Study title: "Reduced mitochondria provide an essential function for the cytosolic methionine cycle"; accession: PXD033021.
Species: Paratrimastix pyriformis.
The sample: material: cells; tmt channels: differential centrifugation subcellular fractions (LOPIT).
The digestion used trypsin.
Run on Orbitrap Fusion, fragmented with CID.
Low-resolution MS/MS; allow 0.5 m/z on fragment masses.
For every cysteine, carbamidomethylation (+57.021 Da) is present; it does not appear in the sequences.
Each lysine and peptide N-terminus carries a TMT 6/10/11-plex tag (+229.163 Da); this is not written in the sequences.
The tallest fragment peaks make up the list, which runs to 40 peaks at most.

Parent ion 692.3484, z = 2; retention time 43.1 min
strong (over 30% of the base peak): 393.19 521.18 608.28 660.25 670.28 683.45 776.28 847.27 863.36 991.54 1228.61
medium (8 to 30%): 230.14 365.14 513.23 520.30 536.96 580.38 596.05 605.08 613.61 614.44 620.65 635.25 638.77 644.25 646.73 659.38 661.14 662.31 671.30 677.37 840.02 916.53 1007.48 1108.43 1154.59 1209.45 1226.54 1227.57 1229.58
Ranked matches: {"YQSPAACTTR": 0.99}
Molecular formula: C55[13C]4H95N16[15N]O19S
Monoisotopic mass: 1382.6815 Da
Cleavages seen: 7 of 9
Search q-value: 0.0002
Source protein: Transcriptional repressor protein-related (PAPYR_7860, A0ABQ8UC19)
Taxon: Paratrimastix pyriformis
Order taken from the database: P4-A6
Ion assignments: prec-H2O++ = 683.45, y7 = 776.28, y8 = 863.36, y9 = 991.54, b2 = 521.18, y5 or b3 = 608.28, b1 = 393.19, b6 = 847.27, a4 = 677.37, b9 = 1209.45, b7 = 1007.48, a1 = 365.14, b8 = 1108.43, a3 = 580.38, y4 = 536.96, y4-NH3 = 520.30